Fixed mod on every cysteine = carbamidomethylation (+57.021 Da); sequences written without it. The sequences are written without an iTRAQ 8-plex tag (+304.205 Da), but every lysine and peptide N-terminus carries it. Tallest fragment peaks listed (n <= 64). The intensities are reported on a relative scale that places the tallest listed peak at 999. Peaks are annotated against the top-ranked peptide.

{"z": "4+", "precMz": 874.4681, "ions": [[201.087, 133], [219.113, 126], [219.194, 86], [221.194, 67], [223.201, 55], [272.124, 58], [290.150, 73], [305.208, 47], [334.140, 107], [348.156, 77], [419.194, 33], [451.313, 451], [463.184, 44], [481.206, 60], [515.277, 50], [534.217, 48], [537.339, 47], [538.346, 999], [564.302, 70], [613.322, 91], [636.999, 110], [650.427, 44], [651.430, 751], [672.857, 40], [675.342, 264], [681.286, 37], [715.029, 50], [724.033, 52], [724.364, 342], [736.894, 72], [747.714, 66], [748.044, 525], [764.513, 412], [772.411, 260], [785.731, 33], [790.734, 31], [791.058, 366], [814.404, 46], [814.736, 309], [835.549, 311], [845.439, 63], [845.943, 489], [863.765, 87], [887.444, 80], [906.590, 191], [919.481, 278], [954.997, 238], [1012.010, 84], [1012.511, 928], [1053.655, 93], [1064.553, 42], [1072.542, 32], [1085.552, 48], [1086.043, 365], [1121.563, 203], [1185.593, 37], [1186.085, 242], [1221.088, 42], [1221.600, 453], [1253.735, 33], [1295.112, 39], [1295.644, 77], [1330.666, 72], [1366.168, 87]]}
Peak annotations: y1 at 451.31; y2 at 538.35; y3 at 651.43; y4 at 764.51; y5 at 835.55; y6 at 906.59; y7 at 1053.66; y9 at 1253.74; b6++ at 672.86; b7++ at 736.89; b8++ at 772.41; b9++ at 845.94; b10++ at 919.48; b11++ at 955.00; b12++ at 1012.51; b13++ at 1086.04; b14++ at 1121.56; b15++ at 1186.09; b16++ at 1221.60; b18++ at 1330.67; b19++ at 1366.17; int AE at 201.09; int AF at 219.11; int AEA at 272.12; int AFA at 290.15; int FAD at 334.14; int FAE at 348.16; int FFAD at 481.21
Hits: {"KYAEDEQAFFADFAEAFAALISK": "high"}
Formula: C142[13C]21H244N35[15N]3O46 | Monoisotopic mass: 3493.8538 Da | Intensity explained: 68% | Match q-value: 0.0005 | Source protein: Plant heme peroxidase family profile domain-containing protein (PTTT1_LOCUS8944, A0A8J9S1J7) | Taxon: Phaeodactylum tricornutum | Precursor neutral mass: 3493.843 Da

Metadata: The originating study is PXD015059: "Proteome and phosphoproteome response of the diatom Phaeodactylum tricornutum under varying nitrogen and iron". Sample source (organism): Phaeodactylum tricornutum. Sample details: material: cells. The digest was prepared with trypsin. Instrument used: LTQ Orbitrap Velos.